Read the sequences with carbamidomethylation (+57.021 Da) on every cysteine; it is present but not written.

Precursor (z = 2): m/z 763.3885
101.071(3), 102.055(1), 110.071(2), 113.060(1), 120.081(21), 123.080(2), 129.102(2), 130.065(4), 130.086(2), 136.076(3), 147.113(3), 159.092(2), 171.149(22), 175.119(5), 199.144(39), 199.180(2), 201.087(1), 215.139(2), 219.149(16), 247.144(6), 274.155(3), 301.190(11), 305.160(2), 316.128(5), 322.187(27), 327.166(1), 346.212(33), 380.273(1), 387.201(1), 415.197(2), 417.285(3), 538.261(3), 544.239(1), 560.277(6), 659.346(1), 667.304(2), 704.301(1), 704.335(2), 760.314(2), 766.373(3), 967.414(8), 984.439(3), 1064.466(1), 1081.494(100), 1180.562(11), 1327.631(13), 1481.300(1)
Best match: VVFVPW(+31.99)VETDFR
Conf.: 90%
Precursor error: +0.8 ppm
Share of listed intensity explained: 85%
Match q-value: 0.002
Measured neutral mass: 1524.762 Da
Stretches of unproven order: T9-D10
What each peak is: Imm-E = 102.055; Imm-F = 120.081; Imm-W = 159.092; a2 = 171.149; y1 = 175.119; b2 = 199.144; int. VF-CO = 219.149; int. VF = 247.144; y2-NH3 = 305.160; int. PW(+31.99) = 316.128; y2 = 322.187; b3 = 346.212; int. VPW(+31.99) = 415.197; y4 = 538.261; int. PW(+31.99)VE = 544.239; y5 = 667.304; int. PW(+31.99)VETD = 760.314; y6 = 766.373; y7-NH3 = 967.414; y7 = 984.439; y8-NH3 = 1064.466; y8 = 1081.494; y9 = 1180.562; y10 = 1327.631

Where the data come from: The biological material was derived from Nicotiana benthamiana. Digestion protease: trypsin. The peak lists were processed by MaxQuant, which moves fragments of known charge to their 1+ m/z.